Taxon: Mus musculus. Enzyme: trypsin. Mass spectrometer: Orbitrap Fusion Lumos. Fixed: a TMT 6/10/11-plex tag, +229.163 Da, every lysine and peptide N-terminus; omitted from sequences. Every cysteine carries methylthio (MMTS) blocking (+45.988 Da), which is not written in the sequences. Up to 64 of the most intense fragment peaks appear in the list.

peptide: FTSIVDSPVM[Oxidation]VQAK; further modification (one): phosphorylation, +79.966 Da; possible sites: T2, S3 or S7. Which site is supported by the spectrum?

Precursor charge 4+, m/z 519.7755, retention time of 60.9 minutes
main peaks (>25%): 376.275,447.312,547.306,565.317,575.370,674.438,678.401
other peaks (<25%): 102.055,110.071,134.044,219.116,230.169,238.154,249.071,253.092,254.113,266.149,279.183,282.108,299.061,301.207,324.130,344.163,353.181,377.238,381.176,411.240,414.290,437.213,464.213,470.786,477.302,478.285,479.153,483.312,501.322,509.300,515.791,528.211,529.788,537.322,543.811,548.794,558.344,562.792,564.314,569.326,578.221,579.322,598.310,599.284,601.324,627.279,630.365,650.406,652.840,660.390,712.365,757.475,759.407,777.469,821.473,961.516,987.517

Judged by b3 at 565.317, b4 at 678.401 and b5 at 777.469, the fit is to S7 and not to S3. b3 at 565.317, b4 at 678.401 and b5 at 777.469 will fit S7 but will not fit T2. It sits on S7: FTSIVDS[Phospho]PVM[Oxidation]VQAK.

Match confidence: 99%
Fragment annotation: y1 +K 376.28, y2 +A 447.31, y3 +Q 575.37, y4 +V 674.44, y5 +M[Oxidation] 821.47, y5^2+ 411.24, y7^2+ +PV 509.30, b1 +F 377.24, b2 +T 478.29, b3 +S 565.32, b4 +I 678.40, b5 +V 777.47, y3-NH3 558.34, y5-CH4SO 757.48, y7-CH4SO^2+ 477.30, y8-H3PO4^2+ 543.81, y9-H3PO4^2+ 601.32, b3-H2O 547.31, b4-H2O 660.39, b7-H3PO4 961.52, a3 537.32, a4 650.41, int. PVM[Oxidation] 344.16, int. VDS[Phospho]P 479.15, cleaved tag 230.17